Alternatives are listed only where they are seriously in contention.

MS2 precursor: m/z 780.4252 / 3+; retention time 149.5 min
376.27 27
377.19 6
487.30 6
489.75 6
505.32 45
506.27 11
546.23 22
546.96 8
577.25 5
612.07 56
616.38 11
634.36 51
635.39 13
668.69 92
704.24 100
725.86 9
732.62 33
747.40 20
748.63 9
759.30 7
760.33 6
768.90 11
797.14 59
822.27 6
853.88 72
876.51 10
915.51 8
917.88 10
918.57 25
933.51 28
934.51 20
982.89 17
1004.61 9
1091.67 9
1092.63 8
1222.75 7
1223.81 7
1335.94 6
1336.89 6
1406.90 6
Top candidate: [TMT6plex]-YALSDQALMLAGELEEK[TMT6plex]
Conf.: secure
PTMs: a TMT 6/10/11-plex tag on the N-terminus and a TMT 6/10/11-plex tag on K17
Formula: C98[13C]8H173N21[15N]2O33S
Order not fixed by the main ion series: Y1-L3, S4-A7
Identified fragments: 376.27: y1+, 505.32: y2+, 634.36: y3+, 747.40: y4+, 876.51: y5+, 933.51: y6+, 1004.61: y7+, 577.25: b3+, 489.75: b7++, 1091.67: b8+, 546.23: b8++, 1222.75: b9+, 612.07: b9++, 668.69: b10++, 1406.90: b11+, 704.24: b11++, 732.62: b12++, 797.14: b13++, 853.88: b14++, 917.88: b15++, 982.89: b16++, 487.30: y2-H2O+, 915.51: y6-H2O+, 377.19: y1+ M+1, 506.27: y2+ M+1, 635.39: y3+ M+1, 934.51: y6+ M+1, 1223.81: b9+ M+1

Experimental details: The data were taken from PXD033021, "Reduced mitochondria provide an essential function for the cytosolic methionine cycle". Species sampled: Paratrimastix pyriformis. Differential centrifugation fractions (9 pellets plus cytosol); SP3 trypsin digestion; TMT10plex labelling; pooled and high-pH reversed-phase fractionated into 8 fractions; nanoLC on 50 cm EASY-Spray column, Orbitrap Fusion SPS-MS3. Peptides were generated by digestion with trypsin. MS2 spectra: CID, acquired on Orbitrap Fusion. The fragment scans are low resolution (about ±0.5 m/z).